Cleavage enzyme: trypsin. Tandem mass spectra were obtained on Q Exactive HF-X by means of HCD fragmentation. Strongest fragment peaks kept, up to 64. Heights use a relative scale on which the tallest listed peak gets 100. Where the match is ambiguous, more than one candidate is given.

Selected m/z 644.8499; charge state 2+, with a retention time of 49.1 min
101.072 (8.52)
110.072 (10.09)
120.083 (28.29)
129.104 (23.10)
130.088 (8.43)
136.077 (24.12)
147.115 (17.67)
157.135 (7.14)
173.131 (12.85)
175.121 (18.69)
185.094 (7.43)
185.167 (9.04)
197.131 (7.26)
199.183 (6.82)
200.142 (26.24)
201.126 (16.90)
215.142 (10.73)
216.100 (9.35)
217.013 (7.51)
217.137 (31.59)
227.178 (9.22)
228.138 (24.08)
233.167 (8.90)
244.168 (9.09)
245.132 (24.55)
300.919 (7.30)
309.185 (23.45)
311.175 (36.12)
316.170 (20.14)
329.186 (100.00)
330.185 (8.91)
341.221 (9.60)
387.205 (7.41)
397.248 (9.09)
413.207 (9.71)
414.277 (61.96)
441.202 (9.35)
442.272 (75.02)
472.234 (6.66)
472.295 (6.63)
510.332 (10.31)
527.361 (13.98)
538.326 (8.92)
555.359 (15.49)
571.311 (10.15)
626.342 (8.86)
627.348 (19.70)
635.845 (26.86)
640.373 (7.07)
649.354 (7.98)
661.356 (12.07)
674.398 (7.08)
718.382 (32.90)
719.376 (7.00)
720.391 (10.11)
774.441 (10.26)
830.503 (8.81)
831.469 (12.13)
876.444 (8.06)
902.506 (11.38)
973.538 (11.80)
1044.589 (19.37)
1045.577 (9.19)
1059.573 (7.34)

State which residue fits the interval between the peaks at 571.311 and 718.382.
Taking the difference yields 147.071, in agreement with phenylalanine (F), residue mass 147.068.

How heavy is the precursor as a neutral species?
1287.685 Da, calculated as (m/z − 1.00728) × 2.

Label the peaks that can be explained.
ion	m/z
y1 +K	147.12
y4 +MGH	472.23
y7 +IFV	831.47
y9 +DL	1059.57
b5	571.31
b6 +F	718.38
y1-H2O	129.10
y1-NH3	130.09
b4-NH3	441.20
a1	101.07
prec-H2O++	635.85
Imm-H	110.07
Imm-F	120.08

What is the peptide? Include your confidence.
QTDLIFVMGHK (prob. 0.99)

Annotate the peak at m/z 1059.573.
m/z 1059.573, ion y9, the last 9 residues (DLIFVMGHK), charge 1+.